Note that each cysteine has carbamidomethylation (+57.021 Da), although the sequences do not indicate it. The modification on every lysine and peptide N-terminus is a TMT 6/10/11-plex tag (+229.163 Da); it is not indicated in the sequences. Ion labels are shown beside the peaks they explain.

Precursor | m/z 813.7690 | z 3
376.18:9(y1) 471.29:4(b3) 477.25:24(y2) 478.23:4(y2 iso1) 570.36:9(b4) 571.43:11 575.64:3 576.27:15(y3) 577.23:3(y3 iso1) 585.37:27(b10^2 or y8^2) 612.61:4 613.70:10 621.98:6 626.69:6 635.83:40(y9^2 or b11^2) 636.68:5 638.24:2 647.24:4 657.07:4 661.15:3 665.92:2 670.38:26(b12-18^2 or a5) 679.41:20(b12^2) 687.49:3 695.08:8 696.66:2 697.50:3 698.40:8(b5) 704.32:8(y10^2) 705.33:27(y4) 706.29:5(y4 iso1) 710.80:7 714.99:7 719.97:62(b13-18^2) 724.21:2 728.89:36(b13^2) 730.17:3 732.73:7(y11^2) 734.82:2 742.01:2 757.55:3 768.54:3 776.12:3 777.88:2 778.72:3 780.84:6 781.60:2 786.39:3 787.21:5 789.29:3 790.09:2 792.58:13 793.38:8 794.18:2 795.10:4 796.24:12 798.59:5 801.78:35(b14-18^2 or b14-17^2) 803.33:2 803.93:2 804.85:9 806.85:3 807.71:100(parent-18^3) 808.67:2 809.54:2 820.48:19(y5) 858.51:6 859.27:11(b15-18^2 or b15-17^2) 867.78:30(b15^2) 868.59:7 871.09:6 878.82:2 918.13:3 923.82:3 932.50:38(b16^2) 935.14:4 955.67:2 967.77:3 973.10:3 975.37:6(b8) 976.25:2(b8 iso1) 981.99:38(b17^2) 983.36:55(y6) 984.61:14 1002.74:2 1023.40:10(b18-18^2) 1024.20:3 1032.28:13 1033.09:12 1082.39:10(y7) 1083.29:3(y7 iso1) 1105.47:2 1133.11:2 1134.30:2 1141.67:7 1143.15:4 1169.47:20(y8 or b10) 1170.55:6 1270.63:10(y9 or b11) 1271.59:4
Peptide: GAIVQGGYGHTSVYDEVTK (0.99)
PTMs: only the fixed ones
Precursor error: +0.2 ppm
Intensity explained: 71%
Bonds covered: 12 of 18
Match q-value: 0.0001
Source protein: Attractin-like protein 1 (Atrnl1, Q6A051)
Protein positions: 460-478
Taxon: Mus musculus
Precursor neutral mass: 2438.285 Da
Order taken from the database: G1-I3, G6-Y8, H10-S12

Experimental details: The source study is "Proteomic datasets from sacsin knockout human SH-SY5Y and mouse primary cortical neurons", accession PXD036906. Derived from Mus musculus. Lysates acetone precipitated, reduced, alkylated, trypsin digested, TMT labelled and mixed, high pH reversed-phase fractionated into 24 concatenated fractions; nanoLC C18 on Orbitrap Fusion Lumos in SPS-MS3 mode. Enzymatic digestion was performed using trypsin. Fragmented by CID. Low-resolution MS/MS; allow 0.5 m/z on fragment masses.